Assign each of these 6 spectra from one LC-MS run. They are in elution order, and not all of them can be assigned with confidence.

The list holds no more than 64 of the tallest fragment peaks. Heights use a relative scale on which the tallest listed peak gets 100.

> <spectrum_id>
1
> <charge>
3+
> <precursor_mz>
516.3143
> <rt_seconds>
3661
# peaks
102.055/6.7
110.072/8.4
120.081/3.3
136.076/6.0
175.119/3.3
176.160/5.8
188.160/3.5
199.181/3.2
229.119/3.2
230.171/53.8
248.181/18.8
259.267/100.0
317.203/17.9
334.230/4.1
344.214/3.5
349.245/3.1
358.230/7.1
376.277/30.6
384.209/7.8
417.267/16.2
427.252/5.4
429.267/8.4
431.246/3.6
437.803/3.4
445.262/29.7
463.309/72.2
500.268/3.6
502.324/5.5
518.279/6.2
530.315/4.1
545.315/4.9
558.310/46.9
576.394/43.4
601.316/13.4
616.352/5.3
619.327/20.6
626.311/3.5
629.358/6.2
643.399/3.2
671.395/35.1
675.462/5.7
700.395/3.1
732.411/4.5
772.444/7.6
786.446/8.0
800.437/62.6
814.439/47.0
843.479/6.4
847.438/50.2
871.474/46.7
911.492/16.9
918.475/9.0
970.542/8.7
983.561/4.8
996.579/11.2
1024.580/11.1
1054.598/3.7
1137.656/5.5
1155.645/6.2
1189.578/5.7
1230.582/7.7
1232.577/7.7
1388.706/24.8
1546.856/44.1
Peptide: [TMT6plex]-QAELEAVISK[TMT6plex] at M+1 [confident, 99%]
Order taken from the database: none
Matched peaks: y1 +K[TMT6plex] 376.28, y2 +S 463.31, y3 +I 576.39, y4 +V 675.46, b1 +[TMT6plex]-Q 358.23, b2 +A 429.27, b3 +E 558.31, b4 +L 671.40, b5 +E 800.44, b6 +A 871.47, b7 +V 970.54, a3 530.32, a4 643.40, a5 772.44, a6 843.48, imm. E 102.06, tag ion 230.17

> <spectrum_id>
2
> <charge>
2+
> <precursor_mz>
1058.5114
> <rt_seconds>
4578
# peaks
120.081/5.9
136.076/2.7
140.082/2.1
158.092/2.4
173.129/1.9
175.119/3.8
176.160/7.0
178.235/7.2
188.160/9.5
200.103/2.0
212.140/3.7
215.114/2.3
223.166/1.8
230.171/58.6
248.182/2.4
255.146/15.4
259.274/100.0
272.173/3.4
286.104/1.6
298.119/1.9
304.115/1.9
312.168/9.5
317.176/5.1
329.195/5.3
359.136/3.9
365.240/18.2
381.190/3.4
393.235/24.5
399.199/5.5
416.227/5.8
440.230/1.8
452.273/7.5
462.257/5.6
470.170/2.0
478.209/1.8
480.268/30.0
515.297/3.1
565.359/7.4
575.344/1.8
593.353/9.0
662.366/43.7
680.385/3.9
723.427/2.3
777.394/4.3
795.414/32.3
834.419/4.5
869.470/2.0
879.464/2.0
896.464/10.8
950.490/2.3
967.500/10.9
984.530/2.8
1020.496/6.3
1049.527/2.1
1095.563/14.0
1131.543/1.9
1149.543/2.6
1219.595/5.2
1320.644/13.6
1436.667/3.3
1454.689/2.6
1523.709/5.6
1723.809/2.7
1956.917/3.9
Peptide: [TMT6plex]-YSISDTAQWGDFVSGPR at M+1 [likely, 80%]; alternatively [TMT6plex]-YSISDTAQ[Deamidated]WGDFVSGPR [unlikely, 10%]
Matched peaks (top candidate): y1 +R 175.12, y2 +P 272.17, y3 +G 329.20, y4 +S 416.23, y5 +V 515.30, y6 +F 662.37, y7 +D 777.39, y8 +G 834.42, y9 +W 1020.50, y11 +AQ 1219.60, y12 +T 1320.64, b1 +[TMT6plex]-Y 393.24, b2 +S 480.27, b3 +I 593.35, b4 +S 680.39, b5 +D 795.41, b6 +T 896.46, b7 +A 967.50, b8 +Q 1095.56, y1-NH3 158.09, y2-NH3 255.15, y3-NH3 312.17, y4-NH3 399.20, b2-H2O 462.26, b3-H2O 575.34, b11-NH3 1436.67, a1 365.24, a2 452.27, a3 565.36, int(AQ) 200.10, int(SDT-H2O) 286.10, int(SDT) 304.12, int(WGD) 359.14, imm. F 120.08, imm. Y 136.08, tag ion 230.17

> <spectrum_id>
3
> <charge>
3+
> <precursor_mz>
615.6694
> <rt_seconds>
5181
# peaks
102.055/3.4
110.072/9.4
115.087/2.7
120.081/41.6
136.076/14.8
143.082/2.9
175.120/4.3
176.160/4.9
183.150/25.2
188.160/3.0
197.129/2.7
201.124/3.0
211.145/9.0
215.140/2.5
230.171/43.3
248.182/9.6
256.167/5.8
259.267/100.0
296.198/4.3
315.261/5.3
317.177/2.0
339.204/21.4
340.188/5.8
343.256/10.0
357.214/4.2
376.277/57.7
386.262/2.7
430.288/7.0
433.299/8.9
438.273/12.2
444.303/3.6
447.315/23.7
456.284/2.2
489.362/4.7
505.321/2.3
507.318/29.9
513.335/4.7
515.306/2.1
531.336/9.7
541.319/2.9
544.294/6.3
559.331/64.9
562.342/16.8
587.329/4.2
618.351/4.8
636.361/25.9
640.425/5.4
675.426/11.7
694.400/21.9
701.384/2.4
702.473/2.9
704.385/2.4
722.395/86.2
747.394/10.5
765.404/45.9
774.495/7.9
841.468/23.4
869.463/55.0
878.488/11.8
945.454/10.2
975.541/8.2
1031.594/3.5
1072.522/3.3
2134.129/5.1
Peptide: [TMT6plex]-LSEYFPIEEMK[TMT6plex] at M+1 [confident, 99%]
Order taken from the database: none
Matched peaks: y1 +K[TMT6plex] 376.28, y2 +M 507.32, y3 +E 636.36, y4 +E 765.40, y5 +I 878.49, y6 +P 975.54, b1 +[TMT6plex]-L 343.26, b2 +S 430.29, b3 +E 559.33, b4 +Y 722.40, b5 +F 869.46, y3-H2O 618.35, y4-H2O 747.39, b3-H2O 541.32, b4-H2O 704.39, a1 315.26, a3 531.34, a4 694.40, a5 841.47, int(PI-CO) 183.15, int(PI) 211.15, int(PIE) 340.19, imm. E 102.06, imm. F 120.08, imm. Y 136.08, tag ion 230.17

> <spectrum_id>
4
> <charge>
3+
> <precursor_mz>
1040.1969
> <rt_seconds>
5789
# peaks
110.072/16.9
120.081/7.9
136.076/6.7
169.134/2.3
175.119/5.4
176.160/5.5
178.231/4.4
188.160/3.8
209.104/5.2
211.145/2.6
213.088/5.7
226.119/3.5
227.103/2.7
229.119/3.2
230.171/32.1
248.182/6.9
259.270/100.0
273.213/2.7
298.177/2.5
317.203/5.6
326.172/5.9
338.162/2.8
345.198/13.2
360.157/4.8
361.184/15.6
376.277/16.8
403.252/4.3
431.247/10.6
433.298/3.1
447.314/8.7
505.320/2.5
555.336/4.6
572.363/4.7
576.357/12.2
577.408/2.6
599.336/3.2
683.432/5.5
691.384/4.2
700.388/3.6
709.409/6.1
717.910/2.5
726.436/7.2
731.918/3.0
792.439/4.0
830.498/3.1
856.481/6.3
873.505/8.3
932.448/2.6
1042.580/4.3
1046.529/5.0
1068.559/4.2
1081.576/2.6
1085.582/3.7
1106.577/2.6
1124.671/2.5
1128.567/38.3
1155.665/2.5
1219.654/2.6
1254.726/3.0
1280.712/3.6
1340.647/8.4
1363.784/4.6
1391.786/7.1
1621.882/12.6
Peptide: [TMT6plex]-SNPATYTGVFDDIRDVFAQTN[Deamidated]EAK[TMT6plex] [probable, 90%]
Precursor error: +0.9 ppm; Order taken from the database: P3-A4, T7-D12, I13-Q19
Matched peaks: y1 +K[TMT6plex] 376.28, y2 +A 447.31, y3 +E 576.36, y4 +N[Deamidated] 691.38, y5 +T 792.44, y12 1621.88, y18++ 1128.57, b1 +[TMT6plex]-S 317.20, b2 +N 431.25, b4 +PA 599.34, b5 +T 700.39, y9-H2O 1219.65, a2 403.25, imm. F 120.08, imm. Y 136.08, tag ion 230.17

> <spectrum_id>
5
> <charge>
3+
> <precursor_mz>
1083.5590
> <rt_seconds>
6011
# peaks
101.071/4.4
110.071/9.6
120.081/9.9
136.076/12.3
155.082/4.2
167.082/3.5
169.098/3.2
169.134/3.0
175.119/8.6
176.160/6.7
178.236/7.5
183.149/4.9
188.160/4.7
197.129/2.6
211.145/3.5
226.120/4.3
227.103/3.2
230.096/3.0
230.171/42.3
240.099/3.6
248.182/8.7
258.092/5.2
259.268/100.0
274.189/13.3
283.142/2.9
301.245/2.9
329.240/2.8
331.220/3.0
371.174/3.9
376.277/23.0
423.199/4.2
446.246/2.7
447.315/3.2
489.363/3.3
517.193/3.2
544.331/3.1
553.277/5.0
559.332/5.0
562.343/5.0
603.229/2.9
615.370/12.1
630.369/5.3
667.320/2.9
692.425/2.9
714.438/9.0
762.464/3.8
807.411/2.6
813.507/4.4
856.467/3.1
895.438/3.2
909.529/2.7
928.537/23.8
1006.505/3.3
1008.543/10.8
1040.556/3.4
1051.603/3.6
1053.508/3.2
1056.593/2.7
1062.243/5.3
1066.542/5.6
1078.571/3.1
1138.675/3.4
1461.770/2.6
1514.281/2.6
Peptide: [TMT6plex]-SVAGAVVDPLLPC[Carbamidomethyl]MQVSELASLN[Deamidated]NNTYR [likely, 75%]; alternatively [TMT6plex]-SVAGAVVDPLLPC[Carbamidomethyl]MQVSELASLNN[Deamidated]NTYR [unlikely, 5%]
Matched peaks (top candidate): y1 +R 175.12, y4 +NTY 553.28, y5 +N 667.32, y7 +LN[Deamidated] 895.44, y9 +AS 1053.51, b4 544.33, b5 +A 615.37, b6 +V 714.44, b7 +V 813.51, b8 +D 928.54, b10 +PL 1138.68, imm. Q 101.07, imm. Y 136.08, tag ion 230.17

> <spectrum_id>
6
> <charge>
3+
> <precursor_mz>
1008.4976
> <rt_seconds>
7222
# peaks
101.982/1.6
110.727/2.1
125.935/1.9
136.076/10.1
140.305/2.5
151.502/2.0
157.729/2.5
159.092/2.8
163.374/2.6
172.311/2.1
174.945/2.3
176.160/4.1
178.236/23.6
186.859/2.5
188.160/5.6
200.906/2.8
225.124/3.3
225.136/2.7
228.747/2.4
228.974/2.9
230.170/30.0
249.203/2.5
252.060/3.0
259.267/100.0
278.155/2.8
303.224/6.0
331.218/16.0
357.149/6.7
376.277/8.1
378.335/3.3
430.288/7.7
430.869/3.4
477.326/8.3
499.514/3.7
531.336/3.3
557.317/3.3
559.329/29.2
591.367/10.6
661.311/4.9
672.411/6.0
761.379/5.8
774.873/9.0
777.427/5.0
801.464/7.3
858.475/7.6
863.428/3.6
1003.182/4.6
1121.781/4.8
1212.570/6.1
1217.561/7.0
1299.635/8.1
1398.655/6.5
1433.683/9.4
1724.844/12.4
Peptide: [TMT6plex]-TVEIEGYYDINVWYSYADNTK[TMT6plex] with a sodium ion in place of a proton (+21.982 Da); the site is not settled [probable, 90%]
Matched peaks: y1 +K[TMT6plex] 376.28, y2 +T 477.33, y3 +N 591.37, y8 1212.57, y9 +W 1398.66, y12 +INV 1724.84, b1 +[TMT6plex]-T 331.22, b2 +V 430.29, b3 +E 559.33, b4 +I 672.41, b5 +E 801.46, b6 +G 858.48, b9 +YYD 1299.64, a1 303.22, a3 531.34, imm. Y 136.08, imm. W 159.09, tag ion 230.17

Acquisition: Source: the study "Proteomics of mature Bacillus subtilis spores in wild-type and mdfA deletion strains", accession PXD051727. The sample under study is from Bacillus subtilis PY79. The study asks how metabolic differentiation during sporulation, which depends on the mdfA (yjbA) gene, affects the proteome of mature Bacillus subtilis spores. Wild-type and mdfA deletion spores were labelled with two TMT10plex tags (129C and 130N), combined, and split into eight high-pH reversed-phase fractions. The sample: strain: PY79; material: mature spores; extract: high pH reversed-phase peptide fraction; fraction: 4. The digesting enzyme was trypsin. Instrument of acquisition: Orbitrap Fusion.